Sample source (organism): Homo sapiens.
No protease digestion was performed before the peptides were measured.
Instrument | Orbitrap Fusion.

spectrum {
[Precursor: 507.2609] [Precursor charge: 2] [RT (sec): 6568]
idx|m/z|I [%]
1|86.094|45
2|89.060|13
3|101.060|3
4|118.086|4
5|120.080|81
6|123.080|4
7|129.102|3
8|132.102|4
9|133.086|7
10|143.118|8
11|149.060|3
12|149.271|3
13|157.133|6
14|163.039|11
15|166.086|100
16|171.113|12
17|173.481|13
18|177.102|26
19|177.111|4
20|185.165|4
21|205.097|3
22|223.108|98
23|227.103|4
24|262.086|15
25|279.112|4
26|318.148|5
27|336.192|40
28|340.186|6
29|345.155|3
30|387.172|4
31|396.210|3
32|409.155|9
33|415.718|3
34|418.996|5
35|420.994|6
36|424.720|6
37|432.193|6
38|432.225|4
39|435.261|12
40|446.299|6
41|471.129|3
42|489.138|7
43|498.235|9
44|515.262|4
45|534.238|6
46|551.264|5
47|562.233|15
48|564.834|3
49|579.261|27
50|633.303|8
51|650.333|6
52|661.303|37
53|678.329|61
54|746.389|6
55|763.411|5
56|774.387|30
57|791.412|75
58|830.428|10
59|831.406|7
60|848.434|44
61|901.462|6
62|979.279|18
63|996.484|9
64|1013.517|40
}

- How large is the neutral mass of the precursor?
  1012.507 Da, from (m/z − 1.00728) × 2.

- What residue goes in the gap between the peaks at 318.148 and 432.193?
  The two peaks differ by 114.045; this matches asparagine (N), residue mass 114.043.

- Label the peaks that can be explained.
  y1 166.086 | y2 223.108 | y3 336.192 | y4 435.261 | b2 171.113 | b3 318.148 | b4 432.193 | b5 579.261 | b6 678.329 | b7 791.412 | b8 848.434 | y2-18 205.097 | b5-64 515.262 | b5-17 562.233 | b6-17 661.303 | b7-17 774.387 | b8-18 830.428 | b8-17 831.406 | a2 143.118 | a5 551.264 | a6 650.333 | precursor 1013.517 | internal M(ox)N 262.086 | internal M(ox)NF 409.155 | immonium F 120.080

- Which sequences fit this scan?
  GLM(ox)NFVLGF
Match confidence: very strong, 99%

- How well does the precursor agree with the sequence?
  A theoretical m/z of 507.2599 puts the error at +2.0 ppm.